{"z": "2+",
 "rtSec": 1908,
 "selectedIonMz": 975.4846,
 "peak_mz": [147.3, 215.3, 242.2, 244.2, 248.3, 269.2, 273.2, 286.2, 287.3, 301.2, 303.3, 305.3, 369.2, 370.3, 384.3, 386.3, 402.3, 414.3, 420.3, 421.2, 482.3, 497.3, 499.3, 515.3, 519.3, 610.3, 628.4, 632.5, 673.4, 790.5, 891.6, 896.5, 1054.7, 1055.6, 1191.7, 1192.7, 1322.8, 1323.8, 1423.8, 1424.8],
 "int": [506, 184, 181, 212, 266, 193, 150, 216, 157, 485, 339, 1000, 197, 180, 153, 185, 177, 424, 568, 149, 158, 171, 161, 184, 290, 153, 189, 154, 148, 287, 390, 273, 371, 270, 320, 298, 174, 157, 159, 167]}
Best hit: IGDQLTMHYTGTLVDGTK, very high, 99%
Calculated mass: 1948.9564 Da | Error: -0.9 ppm | Share of listed intensity explained: 72% | Backbone bonds with an ion: 14 of 17 | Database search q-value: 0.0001 | From protein: peptidylprolyl isomerase (LOC413785, A0A7M7L612) | Protein positions: 57-74 | Precursor neutral mass: 1948.955 Da
Annotated peaks:
- y3, 305.3
- y4, 420.3
- y1, 147.3
- b4, 414.3
- y9, 891.6
- y10, 1054.7
- y11, 1191.7
- y11 13C, 1192.7
- y5, 519.3
- y8, 790.5
- b8, 896.5
- y10 13C, 1055.6
- y2, 248.3
- b3, 286.2
- b3-NH3, 269.2
- b6, 628.4
- a4, 386.3
- y4-H2O, 402.3
- y12, 1322.8
- y13 13C, 1424.8
- a5, 499.3
- y13, 1423.8
- y12 13C, 1323.8
- y6, 632.5
- b6-H2O, 610.3
- y4 13C, 421.2

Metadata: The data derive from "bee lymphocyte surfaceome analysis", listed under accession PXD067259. This one is from Apis mellifera. Experimental condition: material: hemocytes; extract: cell-surface tryptic shaving peptides. Protease for the digest: trypsin. The measurements used Orbitrap Exploris 240 as the mass spectrometer and HCD for fragmentation. Fragments were measured at unit resolution, so match them within 0.5 m/z.